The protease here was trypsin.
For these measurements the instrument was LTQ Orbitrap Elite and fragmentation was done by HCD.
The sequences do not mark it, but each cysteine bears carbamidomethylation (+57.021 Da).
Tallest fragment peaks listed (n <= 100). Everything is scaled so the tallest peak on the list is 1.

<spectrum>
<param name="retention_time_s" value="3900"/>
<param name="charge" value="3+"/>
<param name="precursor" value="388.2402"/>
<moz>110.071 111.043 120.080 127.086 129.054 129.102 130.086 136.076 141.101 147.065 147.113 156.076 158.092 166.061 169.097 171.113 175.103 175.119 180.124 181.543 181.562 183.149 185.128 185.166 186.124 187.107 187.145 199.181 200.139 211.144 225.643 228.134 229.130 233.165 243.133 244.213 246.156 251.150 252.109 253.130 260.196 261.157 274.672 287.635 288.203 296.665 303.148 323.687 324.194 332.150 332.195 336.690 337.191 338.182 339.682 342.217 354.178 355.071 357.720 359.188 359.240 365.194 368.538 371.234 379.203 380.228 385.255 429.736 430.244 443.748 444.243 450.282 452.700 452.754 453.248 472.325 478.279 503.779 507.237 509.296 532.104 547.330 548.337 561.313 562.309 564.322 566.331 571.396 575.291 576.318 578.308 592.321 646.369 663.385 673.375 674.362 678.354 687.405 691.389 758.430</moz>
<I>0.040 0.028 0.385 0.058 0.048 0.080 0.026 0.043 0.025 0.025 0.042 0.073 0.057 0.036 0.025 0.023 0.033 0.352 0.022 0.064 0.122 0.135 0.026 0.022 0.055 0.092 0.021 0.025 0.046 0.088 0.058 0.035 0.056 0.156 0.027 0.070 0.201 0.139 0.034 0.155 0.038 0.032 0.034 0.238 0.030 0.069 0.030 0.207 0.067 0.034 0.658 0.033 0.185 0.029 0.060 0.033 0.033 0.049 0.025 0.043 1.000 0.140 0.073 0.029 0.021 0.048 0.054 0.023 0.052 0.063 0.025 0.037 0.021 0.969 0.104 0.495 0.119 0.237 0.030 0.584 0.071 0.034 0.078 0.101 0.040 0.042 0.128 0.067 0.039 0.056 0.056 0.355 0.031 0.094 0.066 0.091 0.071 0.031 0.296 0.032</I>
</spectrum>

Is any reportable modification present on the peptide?
Nope.

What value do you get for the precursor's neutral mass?
1161.699 Da, where the mass equals 3 times (m/z − 1.00728).

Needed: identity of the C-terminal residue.
Arginine, R.

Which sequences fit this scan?
IHNLNVILAR (confidence 0.99)

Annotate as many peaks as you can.
110.071 -> immonium H, 158.092 -> y1-NH3, 175.119 -> y1, 180.124 -> y3++, 229.130 -> y2-NH3, 246.156 -> y2, 251.150 -> b2, 296.665 -> b5++, 337.191 -> b6-H2O++, 342.217 -> y3-NH3, 359.240 -> y3, 365.194 -> b3, 450.282 -> b8-H2O++, 472.325 -> y4, 478.279 -> b4, 564.322 -> a5, 571.396 -> y5, 575.291 -> b5-NH3, 592.321 -> b5, 673.375 -> b6-H2O, 674.362 -> b6-NH3, 691.389 -> b6